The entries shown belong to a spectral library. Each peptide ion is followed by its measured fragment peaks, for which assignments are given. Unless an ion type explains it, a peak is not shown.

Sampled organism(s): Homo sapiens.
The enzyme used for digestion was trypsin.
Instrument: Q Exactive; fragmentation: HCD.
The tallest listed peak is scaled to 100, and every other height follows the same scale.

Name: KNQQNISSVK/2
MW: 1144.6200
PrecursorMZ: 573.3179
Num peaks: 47
101.1076 10 a1
129.1022 100 y1-H2O
130.0862 28 y1-NH3
147.1127 51 y1
226.1184 11 b2-NH3
243.1087 7 internal-NQ
243.1453 10 b2
246.1812 17 y2
307.1565 5 b5++
333.2129 14 y3
353.1926 4 b3-H2O
354.1769 5 b3-NH3
363.6978 4 b6++
371.1676 4 internal-NQQ
371.2033 5 b3
398.2072 4 b7-H2O++
420.2445 30 y4
443.2437 4 y8-H2O++
482.2347 3 b4-NH3
485.2092 5 internal-NQQN
499.2610 3 b4
533.3281 8 y5
564.3150 8 precursor-H2O++
564.8040 39 precursor-NH3++
596.2779 7 b5-NH3
613.3035 11 b5
647.3711 18 y6
698.3929 4 a6
709.3623 5 b6-NH3
726.3876 11 b6
757.4148 3 y7-H2O
758.4044 9 y7-NH3
775.4287 20 y7
796.3945 4 b7-NH3
813.4171 5 b7
882.4412 13 b8-H2O
883.4327 8 b8-NH3
885.4779 5 y8-H2O
886.4616 17 y8-NH3
900.4515 17 b8
903.4874 33 y8
971.5214 3 a9
981.5069 5 b9-H2O
982.4968 8 b9-NH3
999.5209 14 b9
1000.5078 13 y9-NH3
1017.5306 68 y9
Conf.: 99%

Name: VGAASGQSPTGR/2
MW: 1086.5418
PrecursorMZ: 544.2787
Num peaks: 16
101.0710 7 Imm-Q
129.1021 97 a2
157.0969 33 b2
175.1188 23 y1
200.1025 7 internal-GAA
228.1343 46 b3
287.1342 9 internal-GAAS
413.2124 7 y4-NH3
430.2405 23 y4
517.2717 41 y5
645.3316 14 y6
702.3509 53 y7
789.3827 100 y8
860.4194 42 y9
931.4526 12 y10
988.4789 38 y11
Conf.: 99%

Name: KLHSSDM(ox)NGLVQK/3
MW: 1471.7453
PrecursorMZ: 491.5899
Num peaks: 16
101.0713 13 Imm-Q
110.0715 42 Imm-H
129.1022 100 y1-H2O
130.0862 27 y1-NH3
147.1126 36 y1
242.1859 6 b2
257.1610 12 y2-H2O
258.1448 18 y2-NH3
275.1711 11 y2
334.6718 7 b6++
374.2394 14 y3
379.2443 3 b3
493.7209 11 b9++
544.3441 15 y5
658.3871 9 y6
668.3361 9 b6
Conf.: 99%